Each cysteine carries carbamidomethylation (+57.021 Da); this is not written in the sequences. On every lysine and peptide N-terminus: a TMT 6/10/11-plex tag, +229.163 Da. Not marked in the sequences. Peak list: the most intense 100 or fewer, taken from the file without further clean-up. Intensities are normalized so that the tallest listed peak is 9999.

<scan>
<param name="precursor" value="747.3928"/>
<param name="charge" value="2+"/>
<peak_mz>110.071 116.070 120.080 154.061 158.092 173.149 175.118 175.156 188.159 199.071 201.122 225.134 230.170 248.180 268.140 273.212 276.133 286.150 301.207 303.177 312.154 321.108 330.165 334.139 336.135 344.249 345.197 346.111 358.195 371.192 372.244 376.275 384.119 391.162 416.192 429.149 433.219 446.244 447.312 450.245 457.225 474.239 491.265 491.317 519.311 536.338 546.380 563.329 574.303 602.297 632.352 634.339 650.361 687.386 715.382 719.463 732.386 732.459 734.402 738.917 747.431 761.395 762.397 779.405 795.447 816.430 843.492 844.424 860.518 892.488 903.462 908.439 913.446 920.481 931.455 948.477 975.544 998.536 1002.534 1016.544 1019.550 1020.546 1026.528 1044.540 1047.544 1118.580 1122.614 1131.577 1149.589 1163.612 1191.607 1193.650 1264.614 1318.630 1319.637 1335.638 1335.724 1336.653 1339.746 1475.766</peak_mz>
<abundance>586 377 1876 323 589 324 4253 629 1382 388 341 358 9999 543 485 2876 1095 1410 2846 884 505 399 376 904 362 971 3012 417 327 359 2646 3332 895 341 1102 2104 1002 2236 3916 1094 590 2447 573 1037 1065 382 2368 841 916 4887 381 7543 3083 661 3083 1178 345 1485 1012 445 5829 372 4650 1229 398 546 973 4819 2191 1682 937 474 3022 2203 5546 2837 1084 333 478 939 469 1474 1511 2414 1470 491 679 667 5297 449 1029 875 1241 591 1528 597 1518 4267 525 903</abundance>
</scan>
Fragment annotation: immonium F = 120.08; y1-NH3 = 158.09; y1 = 175.12; cleaved tag = 230.17; y2-NH3 = 286.15; y2 = 303.18; int LES-H2O = 312.15; int LES = 330.17; b1 = 345.20; int EQL = 371.19; y3-NH3 = 433.22; a2 = 446.24; y3 = 450.25; b2 = 474.24; y4 = 563.33; a3 = 574.30; b3 = 602.30; y5-H2O = 632.35; y5 = 650.36; a4 = 687.39; b4 = 715.38; y6-H2O = 761.40; y6 = 779.41; a5 = 816.43; b5 = 844.42; y7 = 892.49; a6 = 903.46; b6-H2O = 913.45; b6 = 931.46; y8-H2O = 1002.53; a7 = 1016.54; y8 = 1020.55; b7-H2O = 1026.53; b7 = 1044.54; y9-H2O = 1131.58; y9 = 1149.59; a8 = 1163.61; b8 = 1191.61
Ranked matches:
  DEQLESLFQR [99%]
Chemical formula: C62[13C]4H105N16[15N]O22 | Calculated monoisotopic mass: 1492.7725 Da | Precursor error: -0.9 ppm | Matched intensity: 47% | Bonds covered: 9 of 9 | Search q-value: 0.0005 | From protein: Eukaryotic translation initiation factor 2 subunit 1 (Eif2s1, Q6ZWX6) | Protein positions: 124-133 | Protein's organism: Mus musculus

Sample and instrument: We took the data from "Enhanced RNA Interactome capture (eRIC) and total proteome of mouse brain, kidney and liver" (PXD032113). The analysed material came from Mus musculus. Organ cryosections UV-crosslinked (254 nm) or not, lysed, poly(A) RNPs captured on LNA2.T beads and RNase-eluted; SP3 digestion, TMT10plex labelling, high-pH fractionation; nano-LC C18 on Orbitrap Fusion Lumos, positive DDA. Sample details: strain: C57BL/6J; genotype: wild type. The enzyme used for digestion was trypsin. The spectra were recorded on Orbitrap Fusion Lumos.